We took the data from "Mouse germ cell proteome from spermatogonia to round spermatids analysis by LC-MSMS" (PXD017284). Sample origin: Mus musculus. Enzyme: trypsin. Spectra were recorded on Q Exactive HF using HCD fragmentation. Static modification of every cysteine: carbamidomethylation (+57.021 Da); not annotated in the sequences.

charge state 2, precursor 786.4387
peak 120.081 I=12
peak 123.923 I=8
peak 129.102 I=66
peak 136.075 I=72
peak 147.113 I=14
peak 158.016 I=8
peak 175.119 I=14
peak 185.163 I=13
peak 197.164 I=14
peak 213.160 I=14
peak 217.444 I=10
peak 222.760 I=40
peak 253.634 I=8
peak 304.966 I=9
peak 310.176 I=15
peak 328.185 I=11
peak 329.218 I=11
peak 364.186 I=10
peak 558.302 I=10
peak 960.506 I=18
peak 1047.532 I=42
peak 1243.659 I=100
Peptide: KSLPVSGTLEQVASR
How sure: 0.90
Modified residues: none | Molecular formula: C67H118N20O23 | Intensity explained: 36% | Bonds covered: 4 of 14 | Neutral mass: 1570.863 Da | Order not fixed by the main ion series: K1-L3, P4-V5, G7-S14
Interpreted peaks:
- y(1), 175.119
- b(3), 329.218
- y(9), 960.506
- y(10), 1047.532
- y(12), 1243.659